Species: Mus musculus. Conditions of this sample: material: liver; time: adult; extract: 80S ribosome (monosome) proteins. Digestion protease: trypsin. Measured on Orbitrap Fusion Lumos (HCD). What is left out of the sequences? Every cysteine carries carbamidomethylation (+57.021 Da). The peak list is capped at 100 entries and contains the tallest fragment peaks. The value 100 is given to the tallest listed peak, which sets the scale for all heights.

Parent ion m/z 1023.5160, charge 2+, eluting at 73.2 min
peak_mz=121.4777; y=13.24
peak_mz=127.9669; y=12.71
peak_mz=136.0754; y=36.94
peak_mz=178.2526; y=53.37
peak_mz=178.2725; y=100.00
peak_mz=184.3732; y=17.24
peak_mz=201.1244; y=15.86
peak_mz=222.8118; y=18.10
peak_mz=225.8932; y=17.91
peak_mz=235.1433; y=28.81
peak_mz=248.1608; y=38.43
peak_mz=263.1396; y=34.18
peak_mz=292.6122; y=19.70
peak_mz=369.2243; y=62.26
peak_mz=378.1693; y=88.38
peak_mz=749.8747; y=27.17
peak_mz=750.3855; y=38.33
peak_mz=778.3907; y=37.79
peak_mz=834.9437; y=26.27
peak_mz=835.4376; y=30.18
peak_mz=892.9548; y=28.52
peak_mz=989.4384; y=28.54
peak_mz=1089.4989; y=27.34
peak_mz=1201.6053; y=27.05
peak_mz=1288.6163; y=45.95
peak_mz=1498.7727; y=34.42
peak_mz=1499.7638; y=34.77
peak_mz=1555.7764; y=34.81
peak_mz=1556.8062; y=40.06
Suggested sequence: YVDLGPISLVHEVTCDTK [90%]
PTMs: only the fixed ones; Theoretical neutral mass: 2045.0139 Da; Mass error: +1.7 ppm; Share of listed intensity explained: 53%; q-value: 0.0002; Taxon: Mus musculus
Fragment matches: Y immonium at 136.0754 | internal-IS at 201.1244 | a2 at 235.1433 | y2 at 248.1608 | b2 at 263.1396 | b3 at 378.1693 | y13(2+) at 749.8747 | y14(2+) at 778.3907 | y15(2+) at 834.9437 | y8 at 989.4384 | y10 at 1201.6053 | y11 at 1288.6163 | y13 at 1498.7727 | y13 iso1 at 1499.7638 | y14 at 1555.7764